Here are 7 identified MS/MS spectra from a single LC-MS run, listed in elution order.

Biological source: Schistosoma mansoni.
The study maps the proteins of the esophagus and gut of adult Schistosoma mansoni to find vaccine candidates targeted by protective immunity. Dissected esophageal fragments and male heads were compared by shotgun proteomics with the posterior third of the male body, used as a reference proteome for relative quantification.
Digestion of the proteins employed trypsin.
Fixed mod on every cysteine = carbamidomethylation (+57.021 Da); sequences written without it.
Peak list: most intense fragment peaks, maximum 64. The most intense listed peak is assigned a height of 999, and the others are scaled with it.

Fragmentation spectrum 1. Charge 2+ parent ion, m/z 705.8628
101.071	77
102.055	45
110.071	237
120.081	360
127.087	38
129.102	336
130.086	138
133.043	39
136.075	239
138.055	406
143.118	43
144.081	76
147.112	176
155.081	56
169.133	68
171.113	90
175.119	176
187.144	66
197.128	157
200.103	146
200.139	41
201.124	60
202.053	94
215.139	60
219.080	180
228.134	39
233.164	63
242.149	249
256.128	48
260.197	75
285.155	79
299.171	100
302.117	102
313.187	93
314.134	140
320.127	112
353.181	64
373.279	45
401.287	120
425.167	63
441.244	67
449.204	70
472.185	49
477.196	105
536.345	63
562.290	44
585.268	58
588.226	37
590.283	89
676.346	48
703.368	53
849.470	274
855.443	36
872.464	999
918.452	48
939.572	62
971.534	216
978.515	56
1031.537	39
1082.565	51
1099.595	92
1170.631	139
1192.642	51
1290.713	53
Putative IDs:
#1 AM(+15.99)TLEPTDYLLK [99%]
Mods: oxidation on M2; Calculated mass: 1409.7112 Da; Mass error: -0.1 ppm; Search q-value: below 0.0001; Order not shown by the fragments: A1-M2, P6-D8
Annotated peaks:
101.071	77	none
102.055	45	Imm-E
110.071	237	none
120.081	360	none
127.087	38	none
129.102	336	y1-H2O
130.086	138	y1-NH3
133.043	39	none
136.075	239	Imm-Y
138.055	406	none
143.118	43	none
144.081	76	none
147.112	176	y1
155.081	56	b2-CH4SO
169.133	68	none
171.113	90	none
175.119	176	none
187.144	66	none
197.128	157	none
200.103	146	none
200.139	41	none
201.124	60	none
202.053	94	none
215.139	60	none
219.080	180	b2
228.134	39	none
233.164	63	none
242.149	249	none
256.128	48	b3-CH4SO
260.197	75	y2
285.155	79	none
299.171	100	none
302.117	102	b3-H2O
313.187	93	none
314.134	140	none
320.127	112	b3
353.181	64	none
373.279	45	y3
401.287	120	none
425.167	63	none
441.244	67	none
449.204	70	none
472.185	49	none
477.196	105	none
536.345	63	y4
562.290	44	none
585.268	58	none
588.226	37	none
590.283	89	none
676.346	48	none
703.368	53	none
849.470	274	y7
855.443	36	none
872.464	999	none
918.452	48	none
939.572	62	none
971.534	216	none
978.515	56	y8
1031.537	39	none
1082.565	51	none
1099.595	92	none
1170.631	139	none
1192.642	51	y10
1290.713	53	none
Probably co-isolated: AAVAQVPVCDLIR, 2+, precursor 706.39. Ions: 175.119: y1 | 242.149: b3 | 313.187: b4 | 401.287: y3 | 441.244: b5 | 676.346: y5 | 872.464: y7 | 971.534: y8 | 1099.595: y9 | 1170.631: y10

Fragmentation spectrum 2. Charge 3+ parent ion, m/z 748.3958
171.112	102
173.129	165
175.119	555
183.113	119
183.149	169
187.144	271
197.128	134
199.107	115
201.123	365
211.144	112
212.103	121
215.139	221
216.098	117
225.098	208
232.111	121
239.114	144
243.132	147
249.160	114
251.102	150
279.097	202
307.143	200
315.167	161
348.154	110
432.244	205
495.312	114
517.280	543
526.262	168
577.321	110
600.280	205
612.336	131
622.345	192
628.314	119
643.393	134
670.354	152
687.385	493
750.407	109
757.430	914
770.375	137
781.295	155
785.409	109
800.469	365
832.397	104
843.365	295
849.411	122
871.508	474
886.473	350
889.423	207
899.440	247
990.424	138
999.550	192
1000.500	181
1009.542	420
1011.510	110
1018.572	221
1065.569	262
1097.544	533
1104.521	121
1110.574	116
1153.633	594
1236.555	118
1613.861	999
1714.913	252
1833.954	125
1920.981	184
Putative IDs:
#1 KGPIYQIAFQPTNYSSSITK [90%]
Mods: none; Calculated mass: 2242.1634 Da; Mass error: +1.0 ppm; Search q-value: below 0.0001; Order not shown by the fragments: K1-Q6, S15-K20
Annotated peaks:
171.112	102	none
173.129	165	none
175.119	555	none
183.113	119	none
183.149	169	none
187.144	271	none
197.128	134	none
199.107	115	none
201.123	365	none
211.144	112	none
212.103	121	none
215.139	221	none
216.098	117	none
225.098	208	none
232.111	121	none
239.114	144	none
243.132	147	none
249.160	114	none
251.102	150	none
279.097	202	none
307.143	200	none
315.167	161	none
348.154	110	none
432.244	205	none
495.312	114	none
517.280	543	none
526.262	168	none
577.321	110	none
600.280	205	none
612.336	131	none
622.345	192	y6
628.314	119	none
643.393	134	none
670.354	152	b6-NH3
687.385	493	b6
750.407	109	none
757.430	914	none
770.375	137	none
781.295	155	none
785.409	109	y7
800.469	365	b7
832.397	104	none
843.365	295	none
849.411	122	none
871.508	474	b8
886.473	350	none
889.423	207	none
899.440	247	y8
990.424	138	none
999.550	192	none
1000.500	181	y9
1009.542	420	none
1011.510	110	none
1018.572	221	b9
1065.569	262	none
1097.544	533	y10
1104.521	121	none
1110.574	116	none
1153.633	594	none
1236.555	118	none
1613.861	999	none
1714.913	252	none
1833.954	125	none
1920.981	184	none

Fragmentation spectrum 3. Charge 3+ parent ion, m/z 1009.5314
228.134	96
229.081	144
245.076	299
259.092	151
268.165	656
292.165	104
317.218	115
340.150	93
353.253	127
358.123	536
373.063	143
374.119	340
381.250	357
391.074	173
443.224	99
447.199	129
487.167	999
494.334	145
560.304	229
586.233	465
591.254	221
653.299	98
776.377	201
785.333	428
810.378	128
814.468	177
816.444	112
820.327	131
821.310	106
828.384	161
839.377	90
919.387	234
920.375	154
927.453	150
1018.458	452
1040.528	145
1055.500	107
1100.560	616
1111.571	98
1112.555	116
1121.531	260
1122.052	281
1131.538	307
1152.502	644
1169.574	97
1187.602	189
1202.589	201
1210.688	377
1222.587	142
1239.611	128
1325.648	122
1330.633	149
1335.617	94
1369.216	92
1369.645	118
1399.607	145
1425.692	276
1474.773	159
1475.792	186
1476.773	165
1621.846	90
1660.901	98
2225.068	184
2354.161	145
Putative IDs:
#1 YKPAVLLGGSQLSSSITHSPNLTDNEIGK [90%]
Mods: none; Calculated mass: 3025.5720 Da; Mass error: +0.1 ppm; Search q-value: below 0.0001; Order not shown by the fragments: Y1-K2, P3-I16, T17-H18, P20-L22, T23-D24, N25-E26, I27-K29
Annotated peaks:
228.134	96	int. LGG
229.081	144	none
245.076	299	none
259.092	151	none
268.165	656	int. PAV
292.165	104	b2
317.218	115	y3
340.150	93	none
353.253	127	none
358.123	536	none
373.063	143	none
374.119	340	none
381.250	357	int. PAVL
391.074	173	none
443.224	99	b4-NH3
447.199	129	none
487.167	999	none
494.334	145	int. PAVLL
560.304	229	y5
586.233	465	none
591.254	221	none
653.299	98	none
776.377	201	y7
785.333	428	none
810.378	128	none
814.468	177	none
816.444	112	none
820.327	131	none
821.310	106	none
828.384	161	none
839.377	90	none
919.387	234	none
920.375	154	none
927.453	150	none
1018.458	452	none
1040.528	145	none
1055.500	107	none
1100.560	616	y10
1111.571	98	none
1112.555	116	y22-H2O++
1121.531	260	none
1122.052	281	none
1131.538	307	none
1152.502	644	none
1169.574	97	y11-H2O
1187.602	189	y11
1202.589	201	none
1210.688	377	b12-NH3
1222.587	142	none
1239.611	128	none
1325.648	122	none
1330.633	149	none
1335.617	94	none
1369.216	92	none
1369.645	118	none
1399.607	145	none
1425.692	276	y13
1474.773	159	none
1475.792	186	none
1476.773	165	none
1621.846	90	none
1660.901	98	none
2225.068	184	y22-NH3
2354.161	145	none

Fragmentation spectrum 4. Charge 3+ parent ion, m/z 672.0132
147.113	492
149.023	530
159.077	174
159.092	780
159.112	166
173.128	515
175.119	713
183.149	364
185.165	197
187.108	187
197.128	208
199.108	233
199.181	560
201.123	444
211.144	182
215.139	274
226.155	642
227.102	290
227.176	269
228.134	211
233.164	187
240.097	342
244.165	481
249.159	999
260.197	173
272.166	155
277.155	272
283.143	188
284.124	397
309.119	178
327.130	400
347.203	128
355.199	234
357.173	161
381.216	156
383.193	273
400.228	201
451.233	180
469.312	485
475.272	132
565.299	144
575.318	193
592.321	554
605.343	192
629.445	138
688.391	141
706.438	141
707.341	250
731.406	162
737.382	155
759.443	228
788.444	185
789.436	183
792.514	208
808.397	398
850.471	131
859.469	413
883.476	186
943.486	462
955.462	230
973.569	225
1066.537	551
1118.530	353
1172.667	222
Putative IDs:
#1 SHVGLTPTEADFALLDTAR [90%]
Mods: none; Calculated mass: 2013.0167 Da; Mass error: +0.5 ppm; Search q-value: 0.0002; Protein's organism: Schistosoma mansoni; Order not shown by the fragments: S1-F12, L15-D16, T17-A18
Annotated peaks:
147.113	492	none
149.023	530	none
159.077	174	none
159.092	780	none
159.112	166	none
173.128	515	none
175.119	713	y1
183.149	364	none
185.165	197	none
187.108	187	none
197.128	208	none
199.108	233	none
199.181	560	none
201.123	444	none
211.144	182	none
215.139	274	none
226.155	642	none
227.102	290	none
227.176	269	none
228.134	211	none
233.164	187	none
240.097	342	none
244.165	481	none
249.159	999	none
260.197	173	none
272.166	155	none
277.155	272	none
283.143	188	none
284.124	397	none
309.119	178	none
327.130	400	none
347.203	128	y3
355.199	234	none
357.173	161	none
381.216	156	none
383.193	273	none
400.228	201	none
451.233	180	none
469.312	485	none
475.272	132	none
565.299	144	none
575.318	193	y5
592.321	554	none
605.343	192	none
629.445	138	none
688.391	141	y6
706.438	141	none
707.341	250	none
731.406	162	none
737.382	155	none
759.443	228	y7
788.444	185	none
789.436	183	none
792.514	208	none
808.397	398	none
850.471	131	none
859.469	413	none
883.476	186	none
943.486	462	none
955.462	230	none
973.569	225	none
1066.537	551	none
1118.530	353	none
1172.667	222	none

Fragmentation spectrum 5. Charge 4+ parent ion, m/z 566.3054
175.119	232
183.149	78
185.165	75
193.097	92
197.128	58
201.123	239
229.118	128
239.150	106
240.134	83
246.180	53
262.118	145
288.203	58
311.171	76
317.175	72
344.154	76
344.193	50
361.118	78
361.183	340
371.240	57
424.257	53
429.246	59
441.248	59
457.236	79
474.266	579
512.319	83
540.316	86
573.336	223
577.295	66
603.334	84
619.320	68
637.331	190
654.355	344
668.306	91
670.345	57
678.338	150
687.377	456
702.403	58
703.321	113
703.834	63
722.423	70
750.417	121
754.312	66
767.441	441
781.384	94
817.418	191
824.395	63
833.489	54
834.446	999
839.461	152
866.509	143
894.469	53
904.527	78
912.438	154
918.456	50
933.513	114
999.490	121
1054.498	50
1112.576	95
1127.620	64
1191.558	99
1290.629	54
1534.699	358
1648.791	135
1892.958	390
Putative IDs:
#1 IQKPPICAEIICHVDELVK [90%]
Mods: only the fixed ones; Calculated mass: 2261.1912 Da; Mass error: +0.6 ppm; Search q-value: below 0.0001; Order not shown by the fragments: I1-K3, P4-I10, D15-L17, V18-K19
Annotated peaks:
175.119	232	none
183.149	78	none
185.165	75	none
193.097	92	none
197.128	58	none
201.123	239	none
229.118	128	none
239.150	106	none
240.134	83	none
246.180	53	y2
262.118	145	none
288.203	58	none
311.171	76	none
317.175	72	none
344.154	76	none
344.193	50	none
361.118	78	none
361.183	340	none
371.240	57	none
424.257	53	none
429.246	59	none
441.248	59	none
457.236	79	none
474.266	579	none
512.319	83	none
540.316	86	none
573.336	223	none
577.295	66	none
603.334	84	y5
619.320	68	none
637.331	190	none
654.355	344	none
668.306	91	none
670.345	57	none
678.338	150	none
687.377	456	none
702.403	58	y6
703.321	113	none
703.834	63	none
722.423	70	none
750.417	121	none
754.312	66	none
767.441	441	none
781.384	94	none
817.418	191	none
824.395	63	none
833.489	54	none
834.446	999	none
839.461	152	y7
866.509	143	none
894.469	53	none
904.527	78	none
912.438	154	none
918.456	50	none
933.513	114	none
999.490	121	y8
1054.498	50	none
1112.576	95	y9
1127.620	64	none
1191.558	99	none
1290.629	54	none
1534.699	358	none
1648.791	135	none
1892.958	390	y16

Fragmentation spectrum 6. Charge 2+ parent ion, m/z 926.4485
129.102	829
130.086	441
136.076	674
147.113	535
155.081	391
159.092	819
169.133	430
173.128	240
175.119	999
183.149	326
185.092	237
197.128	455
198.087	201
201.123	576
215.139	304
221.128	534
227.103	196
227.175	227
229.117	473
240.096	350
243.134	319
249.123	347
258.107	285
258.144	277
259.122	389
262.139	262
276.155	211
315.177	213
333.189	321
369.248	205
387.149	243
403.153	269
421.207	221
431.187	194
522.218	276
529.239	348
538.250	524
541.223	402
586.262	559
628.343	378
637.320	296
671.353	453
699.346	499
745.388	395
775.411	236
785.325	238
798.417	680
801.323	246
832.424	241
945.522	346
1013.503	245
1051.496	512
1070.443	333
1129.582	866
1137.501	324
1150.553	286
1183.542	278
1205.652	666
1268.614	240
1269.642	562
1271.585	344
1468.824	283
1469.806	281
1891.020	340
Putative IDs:
#1 WSSNNLVDGEIVFEDK [90%]
Mods: none; Calculated mass: 1850.8687 Da; Mass error: +7.4 ppm; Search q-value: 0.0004; Protein's organism: Schistosoma mansoni; Order not shown by the fragments: W1-L6, D8-I11, F13-E14
Annotated peaks:
129.102	829	y1-H2O
130.086	441	y1-NH3
136.076	674	none
147.113	535	y1
155.081	391	none
159.092	819	Imm-W
169.133	430	none
173.128	240	none
175.119	999	none
183.149	326	none
185.092	237	none
197.128	455	none
198.087	201	none
201.123	576	none
215.139	304	none
221.128	534	none
227.103	196	none
227.175	227	none
229.117	473	none
240.096	350	none
243.134	319	none
249.123	347	none
258.107	285	none
258.144	277	none
259.122	389	none
262.139	262	y2
276.155	211	none
315.177	213	none
333.189	321	none
369.248	205	none
387.149	243	none
403.153	269	none
421.207	221	none
431.187	194	none
522.218	276	none
529.239	348	none
538.250	524	y4
541.223	402	none
586.262	559	none
628.343	378	none
637.320	296	y5
671.353	453	none
699.346	499	none
745.388	395	none
775.411	236	none
785.325	238	none
798.417	680	none
801.323	246	none
832.424	241	none
945.522	346	none
1013.503	245	none
1051.496	512	y9
1070.443	333	none
1129.582	866	none
1137.501	324	none
1150.553	286	y10
1183.542	278	none
1205.652	666	none
1268.614	240	none
1269.642	562	none
1271.585	344	none
1468.824	283	none
1469.806	281	none
1891.020	340	none

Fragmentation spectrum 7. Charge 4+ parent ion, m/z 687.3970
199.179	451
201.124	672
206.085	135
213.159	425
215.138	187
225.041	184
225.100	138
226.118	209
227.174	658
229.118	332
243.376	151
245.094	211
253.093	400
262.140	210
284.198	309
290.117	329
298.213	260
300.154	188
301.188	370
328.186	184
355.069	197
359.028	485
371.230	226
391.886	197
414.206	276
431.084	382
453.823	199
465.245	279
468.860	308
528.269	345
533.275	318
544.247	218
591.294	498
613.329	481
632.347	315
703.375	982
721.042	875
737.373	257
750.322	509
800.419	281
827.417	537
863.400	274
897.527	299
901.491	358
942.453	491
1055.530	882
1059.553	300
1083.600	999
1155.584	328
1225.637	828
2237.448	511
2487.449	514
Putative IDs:
#1 LAVGDKVTLADLVLIAVIDHVTDLDK [90%]
Mods: none; Calculated mass: 2745.5528 Da; Mass error: +2.2 ppm; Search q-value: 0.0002; Order not shown by the fragments: L1-V3, G4-L9, A10-D11, L12-I15, A16-V17, H20-V21, T22-L24, D25-K26
Annotated peaks:
199.179	451	none
201.124	672	none
206.085	135	none
213.159	425	none
215.138	187	none
225.041	184	none
225.100	138	none
226.118	209	none
227.174	658	none
229.118	332	none
243.376	151	none
245.094	211	none
253.093	400	none
262.140	210	y2
284.198	309	b3
290.117	329	none
298.213	260	int. LIA
300.154	188	int. LAD
301.188	370	none
328.186	184	int. DLV
355.069	197	none
359.028	485	none
371.230	226	none
391.886	197	none
414.206	276	none
431.084	382	none
453.823	199	none
465.245	279	int. VIDH
468.860	308	none
528.269	345	y9++
533.275	318	none
544.247	218	none
591.294	498	y5
613.329	481	y11++
632.347	315	none
703.375	982	none
721.042	875	none
737.373	257	none
750.322	509	none
800.419	281	none
827.417	537	y7
863.400	274	none
897.527	299	b9
901.491	358	none
942.453	491	y8
1055.530	882	y9
1059.553	300	none
1083.600	999	b11
1155.584	328	none
1225.637	828	y11
2237.448	511	none
2487.449	514	none